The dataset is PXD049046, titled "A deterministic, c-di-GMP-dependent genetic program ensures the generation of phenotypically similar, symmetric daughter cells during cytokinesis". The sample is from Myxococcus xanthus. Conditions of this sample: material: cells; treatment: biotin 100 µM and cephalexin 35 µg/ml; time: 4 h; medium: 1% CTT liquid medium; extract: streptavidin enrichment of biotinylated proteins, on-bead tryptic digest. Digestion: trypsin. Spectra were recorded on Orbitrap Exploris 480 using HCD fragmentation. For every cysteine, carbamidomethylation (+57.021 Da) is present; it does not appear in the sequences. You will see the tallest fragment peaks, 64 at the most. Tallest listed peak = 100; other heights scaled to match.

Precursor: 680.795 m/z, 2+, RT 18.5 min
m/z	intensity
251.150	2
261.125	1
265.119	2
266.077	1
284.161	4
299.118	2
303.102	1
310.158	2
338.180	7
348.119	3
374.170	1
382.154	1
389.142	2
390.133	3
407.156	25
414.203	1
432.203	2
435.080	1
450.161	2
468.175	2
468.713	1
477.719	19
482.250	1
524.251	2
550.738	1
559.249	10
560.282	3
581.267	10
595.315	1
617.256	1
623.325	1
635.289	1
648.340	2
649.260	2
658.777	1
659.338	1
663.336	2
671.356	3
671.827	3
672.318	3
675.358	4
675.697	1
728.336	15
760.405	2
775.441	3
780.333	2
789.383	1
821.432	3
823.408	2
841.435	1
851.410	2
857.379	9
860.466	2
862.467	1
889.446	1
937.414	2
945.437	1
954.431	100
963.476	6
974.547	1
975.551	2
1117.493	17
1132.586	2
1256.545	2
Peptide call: NEYPEFGGEYR (high)
Molecular formula: C61H81N15O21; Monoisotopic mass: 1359.5731 Da; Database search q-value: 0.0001; Stretches of unproven order: N1-E2, G8-E9, Y10-R11
Ion assignments:
338.180	y2
524.251	y4
581.267	y5
728.336	y6
857.379	y7
954.431	y8
477.719	y8++
1117.493	y9
559.249	y9++
407.156	b3
468.713	y8-H2O++
550.738	y9-NH3++
389.142	b3-H2O
390.133	b3-NH3
261.125	internal YP
374.170	internal PEF
617.256	internal PEFGGE